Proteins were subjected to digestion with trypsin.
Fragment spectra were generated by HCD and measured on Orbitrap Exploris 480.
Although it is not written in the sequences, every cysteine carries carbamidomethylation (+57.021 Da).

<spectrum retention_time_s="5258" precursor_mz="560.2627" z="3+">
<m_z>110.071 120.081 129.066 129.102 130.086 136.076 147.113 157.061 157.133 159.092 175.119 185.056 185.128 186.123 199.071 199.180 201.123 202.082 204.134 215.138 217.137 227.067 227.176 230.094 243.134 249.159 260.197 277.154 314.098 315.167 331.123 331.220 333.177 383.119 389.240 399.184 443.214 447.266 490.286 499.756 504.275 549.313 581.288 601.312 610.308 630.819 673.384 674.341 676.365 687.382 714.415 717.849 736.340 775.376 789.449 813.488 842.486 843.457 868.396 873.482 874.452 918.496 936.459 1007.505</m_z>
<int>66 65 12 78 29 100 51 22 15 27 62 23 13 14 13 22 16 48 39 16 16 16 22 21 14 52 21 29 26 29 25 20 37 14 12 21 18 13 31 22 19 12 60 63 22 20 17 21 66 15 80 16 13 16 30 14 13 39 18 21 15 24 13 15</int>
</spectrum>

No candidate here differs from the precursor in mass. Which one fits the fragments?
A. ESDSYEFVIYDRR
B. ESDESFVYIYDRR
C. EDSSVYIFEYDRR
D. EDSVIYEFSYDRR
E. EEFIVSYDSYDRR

EDSSVYIFEYDRR (C).

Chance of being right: 99%
Fragment annotation: 120.081 -> imm F | 136.076 -> imm Y | 175.119 -> y1 | 227.067 -> b2-H2O | 314.098 -> b3-H2O | 331.220 -> y2 | 443.214 -> y6^2+ | 499.756 -> y7^2+ | 581.288 -> y8^2+ | 630.819 -> y9^2+ | 674.341 -> y10^2+ | 717.849 -> y11^2+ | 868.396 -> y6-NH3